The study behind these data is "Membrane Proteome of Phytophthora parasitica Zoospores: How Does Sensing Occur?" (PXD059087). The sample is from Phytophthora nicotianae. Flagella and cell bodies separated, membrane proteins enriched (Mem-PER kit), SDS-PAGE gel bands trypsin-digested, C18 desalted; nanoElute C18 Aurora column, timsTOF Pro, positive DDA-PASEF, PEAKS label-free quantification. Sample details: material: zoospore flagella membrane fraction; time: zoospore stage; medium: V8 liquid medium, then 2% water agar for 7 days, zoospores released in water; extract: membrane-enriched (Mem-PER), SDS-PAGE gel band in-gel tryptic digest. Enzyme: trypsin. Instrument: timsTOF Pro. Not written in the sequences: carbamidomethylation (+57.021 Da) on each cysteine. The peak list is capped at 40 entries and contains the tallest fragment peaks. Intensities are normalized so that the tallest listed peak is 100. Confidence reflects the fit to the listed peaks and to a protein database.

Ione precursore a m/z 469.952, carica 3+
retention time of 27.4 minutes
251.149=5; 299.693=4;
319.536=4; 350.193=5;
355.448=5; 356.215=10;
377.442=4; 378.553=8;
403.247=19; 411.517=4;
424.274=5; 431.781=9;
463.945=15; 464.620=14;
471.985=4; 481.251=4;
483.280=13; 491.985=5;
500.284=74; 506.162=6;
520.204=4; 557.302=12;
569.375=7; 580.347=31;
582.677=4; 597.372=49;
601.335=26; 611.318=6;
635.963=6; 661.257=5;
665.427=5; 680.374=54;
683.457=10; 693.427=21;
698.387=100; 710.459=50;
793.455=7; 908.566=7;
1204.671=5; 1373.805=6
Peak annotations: prec-H2O+++ at 463.945, y4 at 500.284, b5-NH3 at 580.347, b5 at 597.372, y5 at 601.335, y6-H2O at 680.374, b6-NH3 at 693.427, y6 at 698.387, b6 at 710.459, y7-H2O at 793.455, b8 at 908.566
Possible identities:
1. KINLQLPTPEVR | probable
Mods: none | Chemical formula: C63H110N18O18 | Explained intensity: 69%